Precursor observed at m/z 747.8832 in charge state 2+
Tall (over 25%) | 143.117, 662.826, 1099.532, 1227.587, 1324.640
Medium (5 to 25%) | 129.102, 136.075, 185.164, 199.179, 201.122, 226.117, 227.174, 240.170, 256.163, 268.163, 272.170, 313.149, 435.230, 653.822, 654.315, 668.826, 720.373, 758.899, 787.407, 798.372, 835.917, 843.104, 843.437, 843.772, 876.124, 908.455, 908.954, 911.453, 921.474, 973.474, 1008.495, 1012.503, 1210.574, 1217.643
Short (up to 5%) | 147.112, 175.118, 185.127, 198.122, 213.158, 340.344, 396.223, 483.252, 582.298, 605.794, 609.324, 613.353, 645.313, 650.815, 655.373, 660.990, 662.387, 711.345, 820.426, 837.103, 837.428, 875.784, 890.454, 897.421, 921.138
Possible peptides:
1) [+57.0215]-IPQSTLSEFYPR 0.85
Mods: carbamidomethylation on the N-terminus
Intensity explained: 64%
Bond coverage: 11 of 11
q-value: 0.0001
Protein match: V-type proton ATPase subunit B, brain isoform (ATP6V1B2, P21281)
Position in protein: 495-506
Neutral mass: 1493.752 Da
Fragment matches:
662.826: y11++
1324.640: y11
143.117: a1
1099.532: y9
1227.587: y10
226.117: int. PQ
798.372: y6
1012.503: y8
654.315: y11-NH3++
911.453: y7
272.170: y2
136.075: imm(Y)
653.822: y11-H2O++
240.170: a2
201.122: int. LS
268.163: b2
313.149: int. PQS
435.230: y3
1210.574: y10-NH3
582.298: y4
711.345: y5
483.252: b4
175.118: y1
396.223: b3
198.122: int. PQ-CO

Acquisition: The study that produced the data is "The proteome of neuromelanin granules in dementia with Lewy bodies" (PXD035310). The sample is from Homo sapiens. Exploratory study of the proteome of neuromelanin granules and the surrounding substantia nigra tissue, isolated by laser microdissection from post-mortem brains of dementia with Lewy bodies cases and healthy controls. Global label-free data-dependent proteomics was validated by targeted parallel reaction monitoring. The proteins had been digested by trypsin. Fragmentation: HCD; instrument: Orbitrap Fusion Lumos.